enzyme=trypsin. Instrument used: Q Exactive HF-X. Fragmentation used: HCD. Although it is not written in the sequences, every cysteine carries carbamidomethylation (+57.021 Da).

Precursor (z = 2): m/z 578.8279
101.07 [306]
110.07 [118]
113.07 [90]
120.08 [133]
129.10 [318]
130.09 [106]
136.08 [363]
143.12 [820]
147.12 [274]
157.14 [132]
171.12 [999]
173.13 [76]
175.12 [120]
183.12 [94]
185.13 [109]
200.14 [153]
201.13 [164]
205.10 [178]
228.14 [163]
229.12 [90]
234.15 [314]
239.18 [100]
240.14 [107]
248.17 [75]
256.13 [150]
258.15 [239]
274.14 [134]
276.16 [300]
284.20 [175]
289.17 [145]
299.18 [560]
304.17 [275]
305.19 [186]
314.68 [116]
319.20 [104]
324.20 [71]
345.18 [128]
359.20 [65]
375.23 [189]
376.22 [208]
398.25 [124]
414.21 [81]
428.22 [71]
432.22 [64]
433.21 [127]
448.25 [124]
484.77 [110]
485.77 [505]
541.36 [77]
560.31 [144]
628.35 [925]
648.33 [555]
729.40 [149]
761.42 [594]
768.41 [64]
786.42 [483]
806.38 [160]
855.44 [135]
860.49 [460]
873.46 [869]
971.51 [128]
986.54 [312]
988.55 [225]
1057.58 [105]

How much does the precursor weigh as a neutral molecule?
1155.641 Da; that is (m/z − 1.00728) times 2.

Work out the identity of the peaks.
* 175.12 = y1
* 289.17 = y2
* 628.35 = y5
* 314.68 = y5++
* 729.40 = y6
* 786.42 = y7
* 873.46 = y8
* 986.54 = y9
* 1057.58 = y10
* 171.12 = b2
* 284.20 = b3
* 768.41 = y7-H2O
* 855.44 = y8-H2O
* 428.22 = y8-H2O++
* 484.77 = y9-H2O++
* 143.12 = a2
* 240.14 = int LSG-H2O
* 256.13 = int GTP
* 258.15 = int LSG
* 359.20 = int LSGT

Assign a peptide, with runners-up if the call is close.
VALSGTPIENR
Reliability: 0.99

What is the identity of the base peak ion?
mz=171.12; ion=b2; description=the first 2 residues (VA), charge 1+

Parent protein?
ATP-dependent helicase (CNY62_12670, A0A291C135, Brochothrix thermosphacta), residues 739 to 749 (other genes whose proteins hold it: 1).